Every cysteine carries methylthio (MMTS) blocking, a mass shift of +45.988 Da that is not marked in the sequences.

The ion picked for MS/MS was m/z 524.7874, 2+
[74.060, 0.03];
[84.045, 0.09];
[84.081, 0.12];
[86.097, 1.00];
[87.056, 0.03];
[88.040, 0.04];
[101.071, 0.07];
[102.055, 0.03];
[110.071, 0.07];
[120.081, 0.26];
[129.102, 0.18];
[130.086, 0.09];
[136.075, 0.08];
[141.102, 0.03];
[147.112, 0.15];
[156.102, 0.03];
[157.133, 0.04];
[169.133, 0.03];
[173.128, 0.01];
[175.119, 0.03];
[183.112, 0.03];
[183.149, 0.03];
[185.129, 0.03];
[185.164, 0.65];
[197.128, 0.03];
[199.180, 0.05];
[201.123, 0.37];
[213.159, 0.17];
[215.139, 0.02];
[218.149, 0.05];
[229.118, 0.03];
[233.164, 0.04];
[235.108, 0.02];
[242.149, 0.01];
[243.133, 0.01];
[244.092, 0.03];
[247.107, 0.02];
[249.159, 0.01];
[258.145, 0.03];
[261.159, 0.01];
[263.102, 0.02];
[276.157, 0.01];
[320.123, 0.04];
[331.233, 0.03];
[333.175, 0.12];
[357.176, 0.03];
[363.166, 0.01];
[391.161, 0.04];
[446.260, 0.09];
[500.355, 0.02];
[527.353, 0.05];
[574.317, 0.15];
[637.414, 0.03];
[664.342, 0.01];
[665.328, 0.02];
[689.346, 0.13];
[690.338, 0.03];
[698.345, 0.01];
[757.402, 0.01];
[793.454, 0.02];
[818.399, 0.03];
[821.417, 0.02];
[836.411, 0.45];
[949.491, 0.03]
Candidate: VIFDGALGEK
Estimated probability: 99%
Modified residues: none
Elemental formula: C48H77N11O15
Monoisotopic mass: 1047.5601 Da
Error: +0.2 ppm
Bond coverage: 8 of 9
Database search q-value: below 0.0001
Order not shown by the fragments: G5-A6
Fragment annotation:
84.045: immonium E-H2O
84.081: immonium K-NH3
86.097: immonium L/I
88.040: immonium D
102.055: immonium E
120.081: immonium F
129.102: y1-H2O
130.086: y1-NH3
147.112: y1
157.133: AL-CO internal
185.129: AL internal
185.164: a2
213.159: b2
233.164: IF-CO internal
235.108: FD-CO internal
242.149: GAL internal
244.092: DGA internal
258.145: y2-H2O
261.159: IF internal
263.102: FD internal
276.157: y2
320.123: FDG internal
333.175: y3
357.176: DGAL internal
391.161: FDGA internal
446.260: y4
574.317: y6
689.346: y7
818.399: y8-H2O
836.411: y8
949.491: y9

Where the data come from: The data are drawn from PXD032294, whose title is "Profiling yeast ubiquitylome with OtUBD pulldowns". Organism of origin: Saccharomyces cerevisiae. Recorded for this sample: material: whole cell lysate, affinity pulldown eluate; medium: YPD; time: mid-exponential phase. The protein sample was treated with trypsin for digestion. Note that the instrument was Q Exactive.